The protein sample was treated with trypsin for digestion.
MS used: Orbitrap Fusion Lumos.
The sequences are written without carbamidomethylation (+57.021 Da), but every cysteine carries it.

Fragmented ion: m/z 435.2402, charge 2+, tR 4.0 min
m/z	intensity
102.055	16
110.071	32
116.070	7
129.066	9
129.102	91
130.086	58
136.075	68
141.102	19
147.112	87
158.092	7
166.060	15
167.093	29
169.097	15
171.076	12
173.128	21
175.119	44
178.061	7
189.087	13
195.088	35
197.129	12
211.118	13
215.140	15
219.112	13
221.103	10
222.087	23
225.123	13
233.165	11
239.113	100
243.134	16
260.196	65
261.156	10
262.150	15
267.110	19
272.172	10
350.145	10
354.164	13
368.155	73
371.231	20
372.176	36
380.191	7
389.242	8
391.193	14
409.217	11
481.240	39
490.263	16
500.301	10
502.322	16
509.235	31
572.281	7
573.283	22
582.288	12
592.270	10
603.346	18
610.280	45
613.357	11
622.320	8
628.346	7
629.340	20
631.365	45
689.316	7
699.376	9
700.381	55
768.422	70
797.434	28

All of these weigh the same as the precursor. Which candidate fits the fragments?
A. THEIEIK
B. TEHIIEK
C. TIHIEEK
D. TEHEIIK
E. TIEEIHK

The answer is A, THEIEIK. The counts of b and y ions that match are 10 for A, 6 for B, 3 for C, 6 for D and 3 for E.

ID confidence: firm
Assignments:
147.112  y1
260.196  y2
389.242  y3
502.322  y4
631.365  y5
768.422  y6
239.113  b2
368.155  b3
481.240  b4
610.280  b5
129.102  y1-H2O
130.086  y1-NH3
371.231  y3-H2O
613.357  y5-H2O
221.103  b2-H2O
350.145  b3-H2O
592.270  b5-H2O
211.118  a2
582.288  a5
215.140  internal EI-CO
225.123  internal EI-H2O
243.134  internal EI
267.110  internal HE
354.164  internal EIE-H2O
372.176  internal EIE
380.191  internal HEI
509.235  internal HEIE
102.055  immonium E
110.071  immonium H